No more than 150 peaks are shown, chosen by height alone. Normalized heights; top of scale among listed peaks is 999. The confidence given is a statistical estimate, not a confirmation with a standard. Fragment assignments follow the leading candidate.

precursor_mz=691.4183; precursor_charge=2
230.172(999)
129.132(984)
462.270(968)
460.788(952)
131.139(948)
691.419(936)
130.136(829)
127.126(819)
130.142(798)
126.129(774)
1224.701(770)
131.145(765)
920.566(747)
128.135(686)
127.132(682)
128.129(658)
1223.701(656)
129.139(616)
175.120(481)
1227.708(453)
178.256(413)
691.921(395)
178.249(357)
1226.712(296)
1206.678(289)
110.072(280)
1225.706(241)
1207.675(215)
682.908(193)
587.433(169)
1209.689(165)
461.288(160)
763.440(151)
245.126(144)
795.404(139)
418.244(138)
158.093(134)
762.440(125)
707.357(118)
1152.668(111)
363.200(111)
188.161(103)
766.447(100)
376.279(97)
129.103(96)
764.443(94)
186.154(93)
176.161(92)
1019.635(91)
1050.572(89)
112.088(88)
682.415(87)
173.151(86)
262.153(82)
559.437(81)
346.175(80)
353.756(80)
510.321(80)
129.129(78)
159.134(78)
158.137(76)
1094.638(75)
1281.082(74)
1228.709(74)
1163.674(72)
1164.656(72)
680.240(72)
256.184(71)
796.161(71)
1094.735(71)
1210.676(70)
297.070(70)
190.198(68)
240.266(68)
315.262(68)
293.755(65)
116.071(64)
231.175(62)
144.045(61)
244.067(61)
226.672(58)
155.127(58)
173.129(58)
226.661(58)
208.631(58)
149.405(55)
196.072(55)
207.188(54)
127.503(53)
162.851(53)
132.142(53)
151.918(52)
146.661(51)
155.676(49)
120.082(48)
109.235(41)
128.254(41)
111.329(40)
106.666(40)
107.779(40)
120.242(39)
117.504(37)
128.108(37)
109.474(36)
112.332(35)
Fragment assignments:
y1: 175.120
y2: 262.153
y3: 363.200
y4: 462.270
y7: 795.404
b1: 587.433
b4: 920.566
b4++: 460.788
b5: 1019.635
b5++: 510.321
y1-NH3: 158.093
y2-NH3: 245.126
y3-NH3: 346.175
a1: 559.437
parent-H2O++: 682.415
parent-NH3++: 682.908
parent++: 691.419
R-NH3 immonium: 112.088
F immonium: 120.082
whole tag: 230.172
reporter: 126.129
reporter: 127.126
reporter: 127.132
reporter: 128.129
reporter: 128.135
reporter: 129.129
reporter: 129.132
reporter: 129.139
reporter: 130.136
reporter: 130.142
reporter: 131.139
reporter: 131.145
reporter M+1: 132.142
whole tag M+1: 231.175
b4++ M+1: 461.288
parent++ M+1: 691.921
Top candidate: [TMT6plex]-K[TMT6plex]FADVTSR 98%
Mods: a TMT 6/10/11-plex tag on the N-terminus and a TMT 6/10/11-plex tag on K1
Calculated mass: 1380.8131 Da
Explained intensity: 66%
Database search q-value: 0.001
Protein match: Multifunctional fusion protein (secD, B8FQU8)
Species: Desulfitobacterium hafniense
Residues the ladder does not order: F2-D4

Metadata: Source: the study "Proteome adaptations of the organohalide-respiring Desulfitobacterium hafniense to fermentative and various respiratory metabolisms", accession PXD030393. Derived from Desulfitobacterium hafniense DCB-2. The sample: strain: DCB-2; material: cells; extract: OFF-Gel peptide fraction; fraction: 12. The proteins had been digested by trypsin. Which instrument and fragmentation? Orbitrap Fusion Lumos and HCD.